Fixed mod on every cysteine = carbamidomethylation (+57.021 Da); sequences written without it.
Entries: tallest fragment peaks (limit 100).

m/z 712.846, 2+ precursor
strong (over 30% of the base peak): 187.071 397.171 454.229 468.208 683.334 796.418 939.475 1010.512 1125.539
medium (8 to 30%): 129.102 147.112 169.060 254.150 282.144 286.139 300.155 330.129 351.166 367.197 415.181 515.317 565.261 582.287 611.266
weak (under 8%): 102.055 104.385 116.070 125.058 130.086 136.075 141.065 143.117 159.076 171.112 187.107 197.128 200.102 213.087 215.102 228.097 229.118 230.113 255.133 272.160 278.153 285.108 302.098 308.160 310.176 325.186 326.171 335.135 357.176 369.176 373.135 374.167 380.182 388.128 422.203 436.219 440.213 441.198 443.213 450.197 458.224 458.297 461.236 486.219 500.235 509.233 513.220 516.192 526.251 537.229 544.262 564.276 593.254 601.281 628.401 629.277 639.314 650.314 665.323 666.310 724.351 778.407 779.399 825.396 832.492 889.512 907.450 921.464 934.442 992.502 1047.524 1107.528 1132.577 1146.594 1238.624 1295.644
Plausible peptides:
1) EGLDAE[+14.0157]LTQSGYK, probability 90%
PTMs: methylation on E6 | Theoretical neutral mass: 1423.6831 Da | Intensity explained: 83% | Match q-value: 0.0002 | Measured neutral mass: 1423.677 Da | Order not fixed by the main ion series: none
Identified fragments: 147.112: y1 | 310.176: y2 | 367.197: y3 | 454.229: y4 | 582.287: y5 | 683.334: y6 | 796.418: y7 | 939.475: y8 | 1010.512: y9 | 1125.539: y10 | 1238.624: y11 | 1295.644: y12 | 187.071: b2 | 300.155: b3 | 415.181: b4 | 486.219: b5 | 629.277: b6 | 129.102: y1-H2O | 130.086: y1-NH3 | 436.219: y4-H2O | 564.276: y5-H2O | 565.261: y5-NH3 | 665.323: y6-H2O | 666.310: y6-NH3 | 778.407: y7-H2O | 779.399: y7-NH3 | 921.464: y8-H2O | 461.236: y8-H2O(2+) | 992.502: y9-H2O | 1107.528: y10-H2O | 169.060: b2-H2O | 282.144: b3-H2O | 397.171: b4-H2O | 468.208: b5-H2O | 611.266: b6-H2O | 724.351: b7-H2O | 825.396: b8-H2O | 102.055: a1 | 159.076: a2 | 272.160: a3 | 458.224: a5 | 601.281: a6 | 143.117: int. GL-CO | 171.112: int. GL | 187.107: int. AE[+14.0157]-CO | 215.102: int. AE[+14.0157] | 229.118: int. LD | 230.113: int. TQ | 286.139: int. GLD | 330.129: int. DAE[+14.0157] | 357.176: int. GLDA | 374.167: int. TQSG | 443.213: int. LDAE[+14.0157] | 136.075: immonium Y

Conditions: In terms of species, the sample is from Prevotella intermedia ATCC 25611 = DSM 20706. The sample: strain: ATCC 25611; medium: brain-heart infusion and tryptic soy broth with hemin, vitamin K and cysteine; time: 24 h growth. The proteins were cleaved with trypsin. Fragmentation by HCD; spectra measured on Orbitrap Fusion Lumos.